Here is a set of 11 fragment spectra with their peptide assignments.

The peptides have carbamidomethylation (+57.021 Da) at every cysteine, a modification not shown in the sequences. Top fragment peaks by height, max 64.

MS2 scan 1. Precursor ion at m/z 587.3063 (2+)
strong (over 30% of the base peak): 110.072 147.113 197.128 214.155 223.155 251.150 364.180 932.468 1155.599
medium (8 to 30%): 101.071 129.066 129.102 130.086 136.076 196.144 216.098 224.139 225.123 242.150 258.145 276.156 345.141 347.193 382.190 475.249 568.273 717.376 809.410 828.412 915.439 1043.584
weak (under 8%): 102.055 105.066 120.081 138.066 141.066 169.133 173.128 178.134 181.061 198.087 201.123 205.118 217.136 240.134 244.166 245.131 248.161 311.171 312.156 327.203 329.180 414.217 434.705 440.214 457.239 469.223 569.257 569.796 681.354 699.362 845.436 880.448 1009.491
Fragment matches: {"147.113": "y1 +K", "276.156": "y2 +E", "347.193": "y3 +A", "475.249": "y4 +Q", "717.376": "y6 +EL", "845.436": "y7 +Q", "932.468": "y8 +S", "242.150": "b2 +QL", "329.180": "b3 +S", "457.239": "b4 +Q", "699.362": "b6 +EL", "129.102": "y1-H2O", "130.086": "y1-NH3", "258.145": "y2-H2O", "828.412": "y7-NH3", "414.217": "y7-H2O++", "915.439": "y8-NH3", "224.139": "b2-H2O", "225.123": "b2-NH3", "311.171": "b3-H2O", "312.156": "b3-NH3", "440.214": "b4-NH3", "568.273": "b5-H2O", "569.257": "b5-NH3", "681.354": "b6-H2O", "809.410": "b7-H2O", "880.448": "b8-H2O", "1009.491": "b9-H2O", "101.071": "a1", "214.155": "a2", "345.141": "internal-SQE", "102.055": "Imm-E"}
Possible peptides:
1. QLSQELQAEK | very strong
Cleavages seen: 7 of 9
Organism: Danio rerio
Neutral mass: 1172.598 Da
Order not shown by the fragments: Q1-L2, E5-L6

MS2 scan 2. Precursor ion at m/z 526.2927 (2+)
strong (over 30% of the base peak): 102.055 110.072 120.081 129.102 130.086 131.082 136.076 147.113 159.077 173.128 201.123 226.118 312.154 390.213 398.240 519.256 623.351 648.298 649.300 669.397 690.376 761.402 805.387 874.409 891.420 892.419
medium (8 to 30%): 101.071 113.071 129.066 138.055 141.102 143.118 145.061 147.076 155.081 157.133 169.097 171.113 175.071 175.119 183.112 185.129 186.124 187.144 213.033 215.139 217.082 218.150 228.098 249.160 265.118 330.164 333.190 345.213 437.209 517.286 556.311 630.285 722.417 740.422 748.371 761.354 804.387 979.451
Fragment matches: {"147.113": "y1 +K", "398.240": "y4 +PPG", "623.351": "y6 +PQ", "722.417": "y7 +V", "201.123": "b2 +IS", "330.164": "b3 +E", "129.102": "y1-H2O", "130.086": "y1-NH3", "186.124": "y2-H2O", "183.112": "b2-H2O", "312.154": "b3-H2O", "173.128": "a2", "517.286": "precursor-H2O++", "101.071": "Imm-Q", "102.055": "Imm-E"}
Possible peptides:
1. ISEVPQPPGK | very strong
Cleavages seen: 5 of 9
Organism: Danio rerio
Neutral mass: 1050.571 Da
Order not shown by the fragments: I1-S2, P5-Q6, P7-G9

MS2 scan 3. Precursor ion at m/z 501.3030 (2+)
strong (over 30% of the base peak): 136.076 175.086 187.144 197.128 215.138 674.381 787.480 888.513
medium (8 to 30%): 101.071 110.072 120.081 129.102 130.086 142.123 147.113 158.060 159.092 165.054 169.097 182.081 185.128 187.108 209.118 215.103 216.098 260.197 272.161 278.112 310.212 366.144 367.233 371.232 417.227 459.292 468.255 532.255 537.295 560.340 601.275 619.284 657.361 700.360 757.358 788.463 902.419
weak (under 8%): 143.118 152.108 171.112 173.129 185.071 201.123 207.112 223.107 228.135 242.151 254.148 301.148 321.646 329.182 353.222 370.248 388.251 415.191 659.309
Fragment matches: {"147.113": "y1 +K", "260.197": "y2 +I", "388.251": "y3 +Q", "459.292": "y4 +A", "560.340": "y5 +T", "674.381": "y6 +N", "888.513": "y8 +TL", "215.138": "b2 +IT", "129.102": "y1-H2O", "130.086": "y1-NH3", "371.232": "y3-NH3", "272.161": "y5-NH3++", "657.361": "y6-NH3", "329.182": "y6-NH3++", "197.128": "b2-H2O", "310.212": "b3-H2O", "187.144": "a2", "216.098": "internal-NT", "228.135": "internal-LN", "242.151": "internal-QI", "301.148": "internal-TAQ", "415.191": "internal-NTAQ", "101.071": "Imm-Q"}
Possible peptides:
1. ITLNTAQIK | very strong
Cleavages seen: 8 of 8
Organism: Danio rerio
Neutral mass: 1000.591 Da
Order not shown by the fragments: none

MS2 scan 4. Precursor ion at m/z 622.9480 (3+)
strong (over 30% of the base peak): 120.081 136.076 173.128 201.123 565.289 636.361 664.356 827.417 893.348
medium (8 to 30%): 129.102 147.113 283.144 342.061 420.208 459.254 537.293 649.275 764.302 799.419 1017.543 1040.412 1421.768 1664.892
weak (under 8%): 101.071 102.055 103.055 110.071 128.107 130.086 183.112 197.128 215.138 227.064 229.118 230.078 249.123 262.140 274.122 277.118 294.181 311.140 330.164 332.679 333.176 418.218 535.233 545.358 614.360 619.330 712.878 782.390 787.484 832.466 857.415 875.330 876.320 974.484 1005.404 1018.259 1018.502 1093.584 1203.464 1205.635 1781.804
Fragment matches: {"147.113": "y1 +K", "262.140": "y2 +D", "333.176": "y3 +A", "420.208": "y4 +S", "535.233": "y5 +D", "649.275": "y6 +N", "764.302": "y7 +D", "893.348": "y8 +E", "1040.412": "y9 +F", "1203.464": "y10 +Y", "418.218": "b4", "565.289": "b5 +F", "283.144": "b5++", "664.356": "b6 +V", "332.679": "b6++", "827.417": "b7 +Y", "974.484": "b8 +F", "129.102": "y1-H2O", "130.086": "y1-NH3", "875.330": "y8-H2O", "876.320": "y8-NH3", "537.293": "a5", "636.361": "a6", "799.419": "a7", "230.078": "internal-DN", "249.123": "internal-FE-CO", "277.118": "internal-FE", "311.140": "internal-YF", "102.055": "Imm-E", "120.081": "Imm-F", "136.076": "Imm-Y"}
Possible peptides:
1. RGFGFVYFEDNDSADK | very strong
Cleavages seen: 12 of 15
Organism: Danio rerio
Neutral mass: 1865.822 Da
Order not shown by the fragments: R1-G4

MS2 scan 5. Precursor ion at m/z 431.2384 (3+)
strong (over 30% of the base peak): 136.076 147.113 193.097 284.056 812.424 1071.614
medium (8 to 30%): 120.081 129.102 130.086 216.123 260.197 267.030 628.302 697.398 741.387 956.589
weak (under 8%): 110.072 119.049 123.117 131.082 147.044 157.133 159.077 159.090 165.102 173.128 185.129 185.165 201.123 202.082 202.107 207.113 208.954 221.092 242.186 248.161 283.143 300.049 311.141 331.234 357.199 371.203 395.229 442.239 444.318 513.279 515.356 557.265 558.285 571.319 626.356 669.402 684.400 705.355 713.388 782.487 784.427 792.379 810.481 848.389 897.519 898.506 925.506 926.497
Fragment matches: {"147.113": "y1 +K", "260.197": "y2 +I", "331.234": "y3 +A", "444.318": "y4 +I", "515.356": "y5 +A", "956.589": "y9", "1071.614": "y10 +D", "221.092": "b2 +GY", "848.389": "b8", "129.102": "y1-H2O", "130.086": "y1-NH3", "242.186": "y2-H2O", "193.097": "a2", "157.133": "internal-AI-CO", "185.129": "internal-AI", "442.239": "internal-DLRG", "136.076": "Imm-Y"}
Possible peptides:
1. GYDLRGDAIAIK | very strong
Cleavages seen: 7 of 11
Organism: Danio rerio
Neutral mass: 1290.693 Da
Order not shown by the fragments: G1-Y2, L4-D7

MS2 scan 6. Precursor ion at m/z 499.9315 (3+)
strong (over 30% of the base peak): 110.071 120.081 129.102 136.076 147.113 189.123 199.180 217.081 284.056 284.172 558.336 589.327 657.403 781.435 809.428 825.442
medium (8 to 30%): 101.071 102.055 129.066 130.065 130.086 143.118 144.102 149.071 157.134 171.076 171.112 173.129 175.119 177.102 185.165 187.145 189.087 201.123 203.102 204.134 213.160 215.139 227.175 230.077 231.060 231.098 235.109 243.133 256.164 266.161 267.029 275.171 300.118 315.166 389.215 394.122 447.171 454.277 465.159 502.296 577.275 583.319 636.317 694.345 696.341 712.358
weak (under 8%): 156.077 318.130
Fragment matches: {"147.113": "y1 +K", "284.172": "y2 +H", "454.277": "y4 +AV", "583.319": "y5 +E", "712.358": "y6 +E", "825.442": "y7 +L", "636.317": "y11++", "227.175": "b2 +LL", "129.102": "y1-H2O", "130.086": "y1-NH3", "266.161": "y2-H2O", "694.345": "y6-H2O", "577.275": "y10-NH3++", "199.180": "a2", "300.118": "internal-TDT-H2O", "318.130": "internal-TDT", "447.171": "internal-TDTE", "102.055": "Imm-E", "110.071": "Imm-H"}
Possible peptides:
1. LLTDTELEEAVHK | very strong
Cleavages seen: 7 of 12
Organism: Danio rerio
Neutral mass: 1496.773 Da
Order not shown by the fragments: T3-E6, A10-V11

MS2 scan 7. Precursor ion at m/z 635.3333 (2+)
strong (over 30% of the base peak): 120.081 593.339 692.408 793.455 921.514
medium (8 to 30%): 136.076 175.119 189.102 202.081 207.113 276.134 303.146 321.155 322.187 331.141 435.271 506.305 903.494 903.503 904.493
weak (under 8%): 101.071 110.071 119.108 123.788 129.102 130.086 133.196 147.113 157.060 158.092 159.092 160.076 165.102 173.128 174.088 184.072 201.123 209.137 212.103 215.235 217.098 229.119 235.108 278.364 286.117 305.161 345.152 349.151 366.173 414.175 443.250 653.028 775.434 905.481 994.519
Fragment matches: {"175.119": "y1 +R", "322.187": "y2 +F", "435.271": "y3 +L", "506.305": "y4 +A", "593.339": "y5 +S", "692.408": "y6 +V", "793.455": "y7 +T", "921.514": "y8 +Q", "202.081": "b3 +GGS", "349.151": "b4 +F", "158.092": "y1-NH3", "305.161": "y2-NH3", "903.503": "y8-H2O", "904.493": "y8-NH3", "184.072": "b3-H2O", "331.141": "b4-H2O", "174.088": "a3", "321.155": "a4", "173.128": "internal-TV-CO", "201.123": "internal-TV", "207.113": "internal-SF-CO", "217.098": "internal-SF-H2O", "235.108": "internal-SF", "276.134": "internal-FQ", "101.071": "Imm-Q", "120.081": "Imm-F"}
Possible peptides:
1. GGSFQTVSALFR | very strong
Cleavages seen: 9 of 11
Neutral mass: 1268.652 Da
Order not shown by the fragments: G1-S3

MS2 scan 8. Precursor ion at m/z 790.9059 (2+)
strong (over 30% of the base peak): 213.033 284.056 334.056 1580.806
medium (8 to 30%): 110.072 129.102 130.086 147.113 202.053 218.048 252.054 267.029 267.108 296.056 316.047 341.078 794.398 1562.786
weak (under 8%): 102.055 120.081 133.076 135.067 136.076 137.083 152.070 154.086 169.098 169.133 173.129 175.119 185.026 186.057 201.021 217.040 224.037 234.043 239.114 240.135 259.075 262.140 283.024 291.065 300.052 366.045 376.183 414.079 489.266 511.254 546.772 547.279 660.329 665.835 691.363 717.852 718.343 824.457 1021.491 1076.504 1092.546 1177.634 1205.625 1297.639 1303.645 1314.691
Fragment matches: {"147.113": "y1 +K", "262.140": "y2 +D", "376.183": "y3 +N", "489.266": "y4 +L", "1314.691": "y12", "267.108": "b2 +HE", "1021.491": "b9", "511.254": "b9++", "1092.546": "b10 +A", "546.772": "b10++", "1205.625": "b11 +L", "660.329": "b12++ +N", "717.852": "b13++ +D", "129.102": "y1-H2O", "130.086": "y1-NH3", "239.114": "a2", "1177.634": "a11", "1580.806": "precursor", "102.055": "Imm-E", "110.072": "Imm-H"}
Possible peptides:
1. HEGLERDLAALNDK | strong
Cleavages seen: 6 of 13
Organism: Danio rerio
Neutral mass: 1579.797 Da
Order not shown by the fragments: H1-E2, G3-A9

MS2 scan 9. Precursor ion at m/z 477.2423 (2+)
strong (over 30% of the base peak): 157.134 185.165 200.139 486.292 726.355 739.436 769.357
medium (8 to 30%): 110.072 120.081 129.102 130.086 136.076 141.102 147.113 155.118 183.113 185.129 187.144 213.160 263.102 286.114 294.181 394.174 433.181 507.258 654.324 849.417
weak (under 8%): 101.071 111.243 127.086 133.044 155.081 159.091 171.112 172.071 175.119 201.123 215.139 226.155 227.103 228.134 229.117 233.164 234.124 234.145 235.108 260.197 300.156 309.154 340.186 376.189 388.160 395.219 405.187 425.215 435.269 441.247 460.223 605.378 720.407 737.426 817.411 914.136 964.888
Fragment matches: {"147.113": "y1 +K", "234.145": "y2 +S", "394.174": "y3 +C", "507.258": "y4 +I", "654.324": "y5 +F", "769.357": "y6 +D", "185.129": "b2 +AL", "300.156": "b3 +D", "129.102": "y1-H2O", "130.086": "y1-NH3", "157.134": "a2", "376.189": "internal-LDF", "120.081": "Imm-F", "133.044": "Imm-C(cam)"}
Possible peptides:
1. ALDFICSK | very strong
Cleavages seen: 6 of 7
Organism: Danio rerio
Neutral mass: 952.470 Da
Order not shown by the fragments: A1-L2

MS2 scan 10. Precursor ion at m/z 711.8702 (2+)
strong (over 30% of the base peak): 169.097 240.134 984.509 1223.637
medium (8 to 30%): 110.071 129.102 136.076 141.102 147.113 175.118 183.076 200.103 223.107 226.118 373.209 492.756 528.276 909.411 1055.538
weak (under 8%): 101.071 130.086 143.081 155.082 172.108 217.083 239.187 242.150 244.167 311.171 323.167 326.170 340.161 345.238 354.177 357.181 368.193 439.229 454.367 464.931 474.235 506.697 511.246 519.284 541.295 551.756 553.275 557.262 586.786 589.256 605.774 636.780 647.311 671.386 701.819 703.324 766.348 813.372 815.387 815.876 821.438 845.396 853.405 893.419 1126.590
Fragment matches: {"175.118": "y1 +R", "671.386": "y7", "984.509": "y10 +PSE", "492.756": "y10++", "1055.538": "y11 +A", "528.276": "y11++", "1126.590": "y12 +A", "1223.637": "y13 +P", "200.103": "b2 +AQ", "368.193": "b4 +PA", "439.229": "b5 +A", "183.076": "b2-NH3", "172.108": "a2", "141.102": "internal-PA-CO", "143.081": "internal-AA", "169.097": "internal-PA", "217.083": "internal-SE", "226.118": "internal-QP", "240.134": "internal-PAA", "101.071": "Imm-Q"}
Possible peptides:
1. AQPAAPSEAASAPVR | strong
Cleavages seen: 6 of 14
Organism: Danio rerio
Neutral mass: 1421.726 Da
Order not shown by the fragments: A1-Q2, P6-E8, A9-V14

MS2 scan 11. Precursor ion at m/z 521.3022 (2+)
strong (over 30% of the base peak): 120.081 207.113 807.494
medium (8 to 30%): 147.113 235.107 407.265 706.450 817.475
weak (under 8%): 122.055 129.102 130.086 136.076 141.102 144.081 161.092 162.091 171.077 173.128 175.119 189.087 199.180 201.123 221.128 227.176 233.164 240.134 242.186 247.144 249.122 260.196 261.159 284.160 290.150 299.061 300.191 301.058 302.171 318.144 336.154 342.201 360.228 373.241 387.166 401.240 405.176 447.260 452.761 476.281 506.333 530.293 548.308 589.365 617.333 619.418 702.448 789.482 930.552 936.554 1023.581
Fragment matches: {"147.113": "y1 +K", "260.196": "y2 +L", "407.265": "y3 +F", "506.333": "y4 +V", "619.418": "y5 +L", "706.450": "y6 +S", "807.494": "y7 +T", "235.107": "b2 +SF", "336.154": "b3 +T", "129.102": "y1-H2O", "130.086": "y1-NH3", "242.186": "y2-H2O", "789.482": "y7-H2O", "936.554": "y8-H2O", "318.144": "b3-H2O", "405.176": "b4-H2O", "617.333": "b6-H2O", "207.113": "a2", "161.092": "internal-TS-CO", "171.077": "internal-TS-H2O", "173.128": "internal-SL-CO", "189.087": "internal-TS", "201.123": "internal-SL", "221.128": "internal-FT-CO", "233.164": "internal-FL-CO", "247.144": "internal-VF", "249.122": "internal-FT", "261.159": "internal-FL", "284.160": "internal-TSL-H2O", "300.191": "internal-SLV", "302.171": "internal-TSL", "360.228": "internal-LVF", "401.240": "internal-TSLV", "447.260": "internal-SLVF", "120.081": "Imm-F"}
Possible peptides:
1. SFTSLVFLK | very strong
Cleavages seen: 7 of 8
Organism: Danio rerio
Neutral mass: 1040.590 Da
Order not shown by the fragments: S1-F2

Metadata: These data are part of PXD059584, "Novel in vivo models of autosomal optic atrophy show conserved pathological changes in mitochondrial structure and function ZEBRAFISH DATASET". Material from Danio rerio was analysed. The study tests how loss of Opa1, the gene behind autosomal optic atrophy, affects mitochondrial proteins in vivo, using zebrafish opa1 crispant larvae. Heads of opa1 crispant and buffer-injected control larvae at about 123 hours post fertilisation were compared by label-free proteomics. Digest: trypsin. Measurements were performed with Q Exactive as the instrument. Fragments with a clear isotope pattern were recalculated as singly charged ions.